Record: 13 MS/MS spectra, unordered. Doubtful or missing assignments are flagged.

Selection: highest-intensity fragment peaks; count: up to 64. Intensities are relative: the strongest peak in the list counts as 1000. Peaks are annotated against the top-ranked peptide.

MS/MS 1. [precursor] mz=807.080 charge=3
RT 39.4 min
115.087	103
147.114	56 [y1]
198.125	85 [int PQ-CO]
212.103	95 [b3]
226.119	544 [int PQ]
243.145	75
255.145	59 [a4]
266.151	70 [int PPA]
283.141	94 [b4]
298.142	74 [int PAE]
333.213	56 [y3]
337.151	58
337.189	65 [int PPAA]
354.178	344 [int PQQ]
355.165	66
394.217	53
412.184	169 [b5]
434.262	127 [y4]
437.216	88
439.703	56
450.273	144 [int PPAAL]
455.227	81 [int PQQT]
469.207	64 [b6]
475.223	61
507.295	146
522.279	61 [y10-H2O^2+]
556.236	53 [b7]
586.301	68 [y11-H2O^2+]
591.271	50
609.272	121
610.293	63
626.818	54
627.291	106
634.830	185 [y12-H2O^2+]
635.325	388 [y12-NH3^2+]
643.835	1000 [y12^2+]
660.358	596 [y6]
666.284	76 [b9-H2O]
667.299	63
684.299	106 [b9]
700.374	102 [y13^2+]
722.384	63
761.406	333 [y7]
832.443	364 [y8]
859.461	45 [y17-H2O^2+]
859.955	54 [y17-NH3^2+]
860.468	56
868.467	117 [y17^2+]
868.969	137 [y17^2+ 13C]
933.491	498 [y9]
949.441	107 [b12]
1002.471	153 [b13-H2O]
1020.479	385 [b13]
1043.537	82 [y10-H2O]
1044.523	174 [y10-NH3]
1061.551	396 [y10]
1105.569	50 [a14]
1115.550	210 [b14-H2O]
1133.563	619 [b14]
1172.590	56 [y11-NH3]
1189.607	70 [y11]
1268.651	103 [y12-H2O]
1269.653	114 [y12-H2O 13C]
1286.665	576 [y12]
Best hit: GGPAEGSAGPPAALPQQTATPETSVK
Confidence: very strong, 99%
Calculated mass: 2418.2027 Da | Protein's organism: Homo sapiens

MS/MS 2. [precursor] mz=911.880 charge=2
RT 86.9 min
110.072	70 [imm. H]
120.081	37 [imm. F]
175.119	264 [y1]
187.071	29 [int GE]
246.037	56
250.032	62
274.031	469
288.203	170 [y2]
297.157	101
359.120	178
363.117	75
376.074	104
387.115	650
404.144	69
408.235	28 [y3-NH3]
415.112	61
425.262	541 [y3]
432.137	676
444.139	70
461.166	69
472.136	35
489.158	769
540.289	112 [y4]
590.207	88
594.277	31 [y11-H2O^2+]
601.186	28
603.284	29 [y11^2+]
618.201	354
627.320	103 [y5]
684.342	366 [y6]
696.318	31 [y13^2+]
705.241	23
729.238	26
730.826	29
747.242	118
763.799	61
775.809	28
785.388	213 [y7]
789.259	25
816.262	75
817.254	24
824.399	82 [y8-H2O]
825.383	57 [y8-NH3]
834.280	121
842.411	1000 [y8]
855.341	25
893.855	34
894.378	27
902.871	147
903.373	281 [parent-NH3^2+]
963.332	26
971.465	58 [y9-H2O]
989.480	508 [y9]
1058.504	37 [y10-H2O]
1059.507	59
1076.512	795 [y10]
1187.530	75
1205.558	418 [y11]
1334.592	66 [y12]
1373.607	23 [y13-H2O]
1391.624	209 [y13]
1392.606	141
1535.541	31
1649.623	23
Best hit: [Carbamyl]-N[Deamidated]LC[Carbamidomethyl]GEESFGTGSDHLR
Confidence: strong, 90%
Calculated mass: 1821.7588 Da | Protein's organism: Homo sapiens

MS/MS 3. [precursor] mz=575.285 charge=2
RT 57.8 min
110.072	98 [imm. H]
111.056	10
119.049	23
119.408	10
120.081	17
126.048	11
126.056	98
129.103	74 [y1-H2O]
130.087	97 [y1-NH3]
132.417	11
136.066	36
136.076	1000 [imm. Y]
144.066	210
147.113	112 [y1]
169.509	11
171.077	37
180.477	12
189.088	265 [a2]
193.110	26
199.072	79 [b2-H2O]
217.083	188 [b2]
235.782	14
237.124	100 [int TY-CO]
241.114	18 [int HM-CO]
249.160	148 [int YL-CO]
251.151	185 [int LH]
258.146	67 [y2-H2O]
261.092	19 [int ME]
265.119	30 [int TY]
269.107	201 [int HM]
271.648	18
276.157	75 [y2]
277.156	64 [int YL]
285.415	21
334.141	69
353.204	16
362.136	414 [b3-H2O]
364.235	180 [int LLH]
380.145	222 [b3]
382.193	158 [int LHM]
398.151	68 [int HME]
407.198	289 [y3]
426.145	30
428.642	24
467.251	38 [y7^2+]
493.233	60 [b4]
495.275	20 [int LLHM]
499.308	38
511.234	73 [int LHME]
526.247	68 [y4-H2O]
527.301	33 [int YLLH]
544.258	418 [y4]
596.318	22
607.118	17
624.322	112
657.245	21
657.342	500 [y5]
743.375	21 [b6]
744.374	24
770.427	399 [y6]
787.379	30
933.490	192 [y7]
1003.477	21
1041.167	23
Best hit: DTYLLHMEK
Confidence: very strong, 99%
Calculated mass: 1148.5536 Da | Protein's organism: Homo sapiens

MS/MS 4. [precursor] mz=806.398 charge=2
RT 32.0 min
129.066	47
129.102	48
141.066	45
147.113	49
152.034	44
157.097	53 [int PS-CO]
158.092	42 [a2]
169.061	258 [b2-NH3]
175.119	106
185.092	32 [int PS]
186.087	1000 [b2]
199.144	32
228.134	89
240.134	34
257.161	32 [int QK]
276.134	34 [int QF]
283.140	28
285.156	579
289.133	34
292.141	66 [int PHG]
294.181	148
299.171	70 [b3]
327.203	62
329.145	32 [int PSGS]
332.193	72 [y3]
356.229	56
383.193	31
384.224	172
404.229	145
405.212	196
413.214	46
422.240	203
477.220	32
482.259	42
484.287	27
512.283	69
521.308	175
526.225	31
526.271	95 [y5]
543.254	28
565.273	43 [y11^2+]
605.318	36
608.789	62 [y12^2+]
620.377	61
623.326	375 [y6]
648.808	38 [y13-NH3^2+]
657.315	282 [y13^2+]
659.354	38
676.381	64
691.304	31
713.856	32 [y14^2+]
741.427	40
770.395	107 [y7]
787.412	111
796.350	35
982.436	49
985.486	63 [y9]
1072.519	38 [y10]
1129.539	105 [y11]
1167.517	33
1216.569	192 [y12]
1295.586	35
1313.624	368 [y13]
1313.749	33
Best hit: GQLPSGSSQFPHGQKG
Confidence: very strong, 99%
Calculated mass: 1610.7801 Da | Protein's organism: Homo sapiens

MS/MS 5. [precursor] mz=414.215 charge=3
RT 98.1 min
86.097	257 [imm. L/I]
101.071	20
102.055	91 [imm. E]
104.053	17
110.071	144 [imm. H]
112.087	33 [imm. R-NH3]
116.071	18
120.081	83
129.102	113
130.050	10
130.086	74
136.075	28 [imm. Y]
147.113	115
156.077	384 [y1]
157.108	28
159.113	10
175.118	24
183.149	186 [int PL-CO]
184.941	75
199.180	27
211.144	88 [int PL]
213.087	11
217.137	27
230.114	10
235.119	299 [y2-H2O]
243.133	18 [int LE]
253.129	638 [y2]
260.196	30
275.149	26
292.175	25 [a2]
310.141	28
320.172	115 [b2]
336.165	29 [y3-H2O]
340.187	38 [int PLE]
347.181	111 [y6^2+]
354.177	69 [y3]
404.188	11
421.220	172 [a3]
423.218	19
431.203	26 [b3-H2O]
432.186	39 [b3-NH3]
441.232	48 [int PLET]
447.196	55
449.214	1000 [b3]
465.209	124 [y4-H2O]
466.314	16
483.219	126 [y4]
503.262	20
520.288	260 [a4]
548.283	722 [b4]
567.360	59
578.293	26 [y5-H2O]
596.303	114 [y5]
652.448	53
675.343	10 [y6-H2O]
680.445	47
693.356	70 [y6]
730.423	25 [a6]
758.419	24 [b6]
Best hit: RYEVPLETPH
Confidence: very strong, 99%
Calculated mass: 1239.6248 Da | Protein's organism: Homo sapiens

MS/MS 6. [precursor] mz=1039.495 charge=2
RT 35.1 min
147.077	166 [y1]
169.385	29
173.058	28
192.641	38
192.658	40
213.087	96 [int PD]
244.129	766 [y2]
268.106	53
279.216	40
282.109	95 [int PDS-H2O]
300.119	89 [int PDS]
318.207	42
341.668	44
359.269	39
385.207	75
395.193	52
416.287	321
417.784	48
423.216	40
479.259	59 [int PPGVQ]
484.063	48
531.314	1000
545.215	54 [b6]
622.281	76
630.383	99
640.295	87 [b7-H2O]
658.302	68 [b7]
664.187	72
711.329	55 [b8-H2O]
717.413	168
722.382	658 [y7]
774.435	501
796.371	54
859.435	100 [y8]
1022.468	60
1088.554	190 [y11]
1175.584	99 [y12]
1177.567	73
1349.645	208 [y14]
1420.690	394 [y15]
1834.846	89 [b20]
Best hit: SGTPDSIASSSSAAHPPGVQPQ
Confidence: strong, 90%
Calculated mass: 2076.9712 Da | Protein's organism: Homo sapiens

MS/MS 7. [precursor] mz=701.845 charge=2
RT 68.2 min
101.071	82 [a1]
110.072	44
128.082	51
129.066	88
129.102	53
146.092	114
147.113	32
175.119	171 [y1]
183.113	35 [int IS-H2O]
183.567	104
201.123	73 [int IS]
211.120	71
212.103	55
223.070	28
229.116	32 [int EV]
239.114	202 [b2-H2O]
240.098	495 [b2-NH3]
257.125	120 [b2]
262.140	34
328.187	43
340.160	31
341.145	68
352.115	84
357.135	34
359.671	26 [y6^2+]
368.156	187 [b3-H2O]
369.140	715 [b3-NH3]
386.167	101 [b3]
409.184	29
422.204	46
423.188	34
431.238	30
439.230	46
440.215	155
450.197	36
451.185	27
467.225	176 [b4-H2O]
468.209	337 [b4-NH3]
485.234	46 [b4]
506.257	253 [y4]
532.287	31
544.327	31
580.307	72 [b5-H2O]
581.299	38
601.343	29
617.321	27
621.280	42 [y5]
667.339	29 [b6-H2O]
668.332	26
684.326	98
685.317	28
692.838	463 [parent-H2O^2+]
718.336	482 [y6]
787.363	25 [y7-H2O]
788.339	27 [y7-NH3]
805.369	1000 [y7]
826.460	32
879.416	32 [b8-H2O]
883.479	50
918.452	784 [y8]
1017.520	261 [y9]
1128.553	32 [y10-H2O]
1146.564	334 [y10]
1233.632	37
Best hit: QQEVISPDTTER
Confidence: very strong, 99%
Calculated mass: 1401.6736 Da | Protein's organism: Homo sapiens

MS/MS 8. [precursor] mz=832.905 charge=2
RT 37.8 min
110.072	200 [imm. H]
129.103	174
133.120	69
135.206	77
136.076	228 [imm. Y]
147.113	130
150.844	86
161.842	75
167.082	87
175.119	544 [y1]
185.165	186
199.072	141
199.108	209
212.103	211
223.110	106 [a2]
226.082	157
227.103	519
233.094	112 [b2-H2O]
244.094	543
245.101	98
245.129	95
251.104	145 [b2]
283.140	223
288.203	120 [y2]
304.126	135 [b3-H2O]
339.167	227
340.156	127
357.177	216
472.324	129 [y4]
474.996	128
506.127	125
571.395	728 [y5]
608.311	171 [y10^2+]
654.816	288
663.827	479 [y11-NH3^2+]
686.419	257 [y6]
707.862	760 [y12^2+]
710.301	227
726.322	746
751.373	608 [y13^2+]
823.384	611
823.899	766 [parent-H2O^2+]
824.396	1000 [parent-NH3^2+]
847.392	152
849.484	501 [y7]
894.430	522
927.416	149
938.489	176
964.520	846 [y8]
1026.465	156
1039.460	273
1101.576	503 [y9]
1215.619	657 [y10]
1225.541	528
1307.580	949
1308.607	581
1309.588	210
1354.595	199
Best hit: YSAQNHDYDVALLR
Confidence: very strong, 99%
Calculated mass: 1663.7954 Da | Protein's organism: Homo sapiens

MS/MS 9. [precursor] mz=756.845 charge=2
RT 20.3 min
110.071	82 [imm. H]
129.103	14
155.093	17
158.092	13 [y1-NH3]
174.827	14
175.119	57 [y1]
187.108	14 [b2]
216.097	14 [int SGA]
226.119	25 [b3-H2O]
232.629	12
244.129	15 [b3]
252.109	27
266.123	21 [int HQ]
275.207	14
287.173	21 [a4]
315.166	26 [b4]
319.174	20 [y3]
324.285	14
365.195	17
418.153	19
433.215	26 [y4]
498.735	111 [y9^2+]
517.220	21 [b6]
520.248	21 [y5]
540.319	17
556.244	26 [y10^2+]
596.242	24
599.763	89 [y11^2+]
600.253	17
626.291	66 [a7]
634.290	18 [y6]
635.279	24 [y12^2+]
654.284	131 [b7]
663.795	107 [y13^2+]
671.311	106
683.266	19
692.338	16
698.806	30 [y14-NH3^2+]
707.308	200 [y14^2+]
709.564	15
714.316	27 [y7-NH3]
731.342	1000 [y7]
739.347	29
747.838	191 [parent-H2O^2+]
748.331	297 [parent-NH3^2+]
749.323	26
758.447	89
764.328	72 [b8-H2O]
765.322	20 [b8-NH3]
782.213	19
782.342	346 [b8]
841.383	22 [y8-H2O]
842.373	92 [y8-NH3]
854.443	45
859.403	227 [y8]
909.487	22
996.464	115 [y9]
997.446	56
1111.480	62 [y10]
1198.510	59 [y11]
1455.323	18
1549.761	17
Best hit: VSGASN[Deamidated]HQPNSNSGR
Confidence: very strong, 99%
Calculated mass: 1511.6713 Da | Protein's organism: Homo sapiens

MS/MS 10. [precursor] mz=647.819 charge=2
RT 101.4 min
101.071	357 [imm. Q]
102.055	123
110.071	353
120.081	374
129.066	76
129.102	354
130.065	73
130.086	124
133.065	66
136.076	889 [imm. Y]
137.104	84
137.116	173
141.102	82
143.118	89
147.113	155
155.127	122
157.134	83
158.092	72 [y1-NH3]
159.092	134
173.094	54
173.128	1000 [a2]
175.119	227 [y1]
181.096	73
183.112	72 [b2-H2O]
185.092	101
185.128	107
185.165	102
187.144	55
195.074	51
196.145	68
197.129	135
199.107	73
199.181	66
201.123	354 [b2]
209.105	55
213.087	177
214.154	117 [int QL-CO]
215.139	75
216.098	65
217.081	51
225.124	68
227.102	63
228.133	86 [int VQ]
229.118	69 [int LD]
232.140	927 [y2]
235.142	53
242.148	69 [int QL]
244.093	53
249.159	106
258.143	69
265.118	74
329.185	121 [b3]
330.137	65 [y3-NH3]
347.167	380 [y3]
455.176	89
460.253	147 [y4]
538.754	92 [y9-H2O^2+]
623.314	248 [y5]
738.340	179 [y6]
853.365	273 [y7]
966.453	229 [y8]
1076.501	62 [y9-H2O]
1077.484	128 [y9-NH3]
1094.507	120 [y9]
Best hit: TVQLDDYLN[Deamidated]GR
Confidence: very strong, 99%
Calculated mass: 1293.6201 Da | Protein's organism: Homo sapiens

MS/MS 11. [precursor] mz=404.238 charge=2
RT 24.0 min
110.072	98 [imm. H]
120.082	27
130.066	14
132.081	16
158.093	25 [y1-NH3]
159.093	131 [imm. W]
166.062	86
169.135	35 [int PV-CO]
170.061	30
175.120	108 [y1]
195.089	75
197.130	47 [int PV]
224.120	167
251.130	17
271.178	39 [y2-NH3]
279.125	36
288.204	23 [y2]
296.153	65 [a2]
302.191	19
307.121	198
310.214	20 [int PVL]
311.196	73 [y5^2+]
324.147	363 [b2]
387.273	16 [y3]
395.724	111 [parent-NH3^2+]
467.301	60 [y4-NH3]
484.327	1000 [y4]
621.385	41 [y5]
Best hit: WHPVLR
Confidence: very strong, 99%
Calculated mass: 806.4551 Da | Protein's organism: Homo sapiens

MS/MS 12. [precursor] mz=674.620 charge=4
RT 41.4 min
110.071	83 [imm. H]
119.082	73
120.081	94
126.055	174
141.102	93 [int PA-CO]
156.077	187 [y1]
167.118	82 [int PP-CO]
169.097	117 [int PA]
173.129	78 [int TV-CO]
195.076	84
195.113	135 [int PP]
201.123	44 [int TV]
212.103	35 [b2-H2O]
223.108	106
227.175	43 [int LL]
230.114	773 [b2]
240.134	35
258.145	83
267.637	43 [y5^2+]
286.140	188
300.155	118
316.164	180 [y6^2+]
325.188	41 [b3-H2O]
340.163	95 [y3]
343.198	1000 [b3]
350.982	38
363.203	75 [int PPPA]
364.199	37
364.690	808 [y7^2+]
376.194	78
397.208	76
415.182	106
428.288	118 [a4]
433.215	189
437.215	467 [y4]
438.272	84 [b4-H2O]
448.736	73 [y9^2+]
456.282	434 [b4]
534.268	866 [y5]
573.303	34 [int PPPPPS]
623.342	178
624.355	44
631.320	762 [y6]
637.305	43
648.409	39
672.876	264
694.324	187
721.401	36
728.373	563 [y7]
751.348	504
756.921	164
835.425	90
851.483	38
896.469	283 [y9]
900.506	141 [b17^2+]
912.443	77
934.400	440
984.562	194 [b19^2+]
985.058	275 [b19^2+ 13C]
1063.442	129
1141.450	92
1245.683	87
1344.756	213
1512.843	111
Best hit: TQLLPPPAPTHHPTVIVPAPPPPPSH
Confidence: strong, 90%
Calculated mass: 2694.4646 Da | Protein's organism: Homo sapiens

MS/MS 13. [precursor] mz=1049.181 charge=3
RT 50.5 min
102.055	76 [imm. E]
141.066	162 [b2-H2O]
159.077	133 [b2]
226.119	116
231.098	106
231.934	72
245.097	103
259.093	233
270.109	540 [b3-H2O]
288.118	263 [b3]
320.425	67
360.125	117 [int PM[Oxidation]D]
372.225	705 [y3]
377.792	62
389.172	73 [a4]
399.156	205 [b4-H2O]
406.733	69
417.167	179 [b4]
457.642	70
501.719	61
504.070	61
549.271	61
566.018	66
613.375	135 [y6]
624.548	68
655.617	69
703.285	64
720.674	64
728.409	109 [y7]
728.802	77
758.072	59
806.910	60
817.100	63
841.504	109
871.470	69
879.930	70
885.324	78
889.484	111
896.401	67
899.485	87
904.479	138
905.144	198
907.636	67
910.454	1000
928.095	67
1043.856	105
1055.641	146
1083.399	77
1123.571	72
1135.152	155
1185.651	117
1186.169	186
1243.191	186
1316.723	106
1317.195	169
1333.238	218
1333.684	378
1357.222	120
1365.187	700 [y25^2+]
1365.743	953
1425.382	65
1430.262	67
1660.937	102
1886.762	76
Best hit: GTEEPM[Oxidation]DTTSAVIHSENFQTLLDAGLPQK
Confidence: weak, 60%

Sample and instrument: Organism(s): Homo sapiens. Fragmentation was carried out by HCD.